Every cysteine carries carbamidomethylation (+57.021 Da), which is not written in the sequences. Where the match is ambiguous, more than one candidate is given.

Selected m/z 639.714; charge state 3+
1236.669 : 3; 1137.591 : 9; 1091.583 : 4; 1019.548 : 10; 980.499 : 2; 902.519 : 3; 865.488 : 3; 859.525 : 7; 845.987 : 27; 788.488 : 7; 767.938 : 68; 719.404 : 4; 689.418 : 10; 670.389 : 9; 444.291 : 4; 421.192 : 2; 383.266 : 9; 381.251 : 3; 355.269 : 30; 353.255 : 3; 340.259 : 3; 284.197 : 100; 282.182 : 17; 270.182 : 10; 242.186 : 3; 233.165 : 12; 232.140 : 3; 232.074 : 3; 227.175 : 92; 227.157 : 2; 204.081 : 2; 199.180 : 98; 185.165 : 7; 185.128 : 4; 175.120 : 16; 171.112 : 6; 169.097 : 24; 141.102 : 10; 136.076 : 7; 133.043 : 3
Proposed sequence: ILGVPALVAEQRPEVLGR
Estimated confidence: 0.99
Modified residues: none
Molecular formula: C86H149N25O24
Theoretical neutral mass: 1916.1207 Da
Explained intensity: 86%
Bond coverage: 9 of 17
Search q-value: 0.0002
Precursor neutral mass: 1916.120 Da
Order taken from the database: A6-R12, P13-E14, V15-L16
Ion assignments:
141.102: int PA-CO
169.097: int PA
171.112: int LG
175.120: y1
185.128: int AL
199.180: a2
227.175: b2
232.140: y2
270.182: int LGV
282.182: int PAL
284.197: b3
355.269: a4
381.251: int VPAL
383.266: b4
444.291: y4
670.389: y6
719.404: y13^2
767.938: y14^2
845.987: y16^2
902.519: y17^2
1137.591: y10-NH3
1236.669: y11-NH3
Further peaks fit a co-eluting peptide: FLCAVGTVLTAK (2+, m/z 640.36): b3 421.192, y7 689.418, y8 788.488, y9 859.525, y10 1019.548

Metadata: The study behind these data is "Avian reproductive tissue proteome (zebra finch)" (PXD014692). The sample was sourced from Taeniopygia guttata. The sample: run type: fraction series; extract: RIPA buffer protein extract, SDS-PAGE in-gel tryptic digest. Cleaved with trypsin. MS/MS on Q Exactive, fragmentation by HCD.